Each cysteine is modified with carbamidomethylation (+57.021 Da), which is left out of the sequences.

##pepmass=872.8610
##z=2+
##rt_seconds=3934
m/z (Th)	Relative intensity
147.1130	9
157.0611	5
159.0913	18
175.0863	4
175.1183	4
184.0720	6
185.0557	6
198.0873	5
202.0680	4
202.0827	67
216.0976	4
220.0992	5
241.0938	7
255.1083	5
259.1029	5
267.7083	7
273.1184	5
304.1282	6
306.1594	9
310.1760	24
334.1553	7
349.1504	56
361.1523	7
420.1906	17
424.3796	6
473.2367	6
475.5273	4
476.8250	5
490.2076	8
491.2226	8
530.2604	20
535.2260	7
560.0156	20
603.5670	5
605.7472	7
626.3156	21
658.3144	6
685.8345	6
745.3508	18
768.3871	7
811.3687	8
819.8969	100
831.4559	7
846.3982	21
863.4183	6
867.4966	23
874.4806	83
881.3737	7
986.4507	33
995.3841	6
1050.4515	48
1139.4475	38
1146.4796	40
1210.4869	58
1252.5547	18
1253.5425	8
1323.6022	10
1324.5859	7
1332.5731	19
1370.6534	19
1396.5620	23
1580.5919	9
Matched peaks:
y1: 147.11
immonium W: 159.09
b2-H2O: 184.07
b2-NH3: 185.06
b2: 202.08
internal SQG-H2O: 255.11
internal SQG: 273.12
y2: 310.18
b3: 349.15
y3: 473.24
y4: 530.26
b4: 535.23
y10 2+: 605.75
y5: 658.31
y6: 745.35
y7: 846.40
y9-CH4SO: 986.45
y9: 1050.45
y10-CH4SO: 1146.48
y10: 1210.49
y11-CH4SO: 1332.57
y11: 1396.56
b13-H2O: 1580.59
Peptide candidates:
#1 SNFWCGM(ox)TSQGYYK (firm)
PTMs: oxidation on M7
Elemental formula: C77H105N19O24S2
Theoretical neutral mass: 1743.7021 Da
Bond coverage: 11 of 13
Taxon: Homo sapiens
Precursor neutral mass: 1743.707 Da
Residues whose order the peaks leave open: S1-N2, G6-M7

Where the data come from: This one is from Homo sapiens. Sample conditions: strain: NB4; material: cells; medium: RPMI-1640; method: label-free nanoLC-MS/MS, Q Exactive, Top10 HCD. Method used for fragmentation: HCD.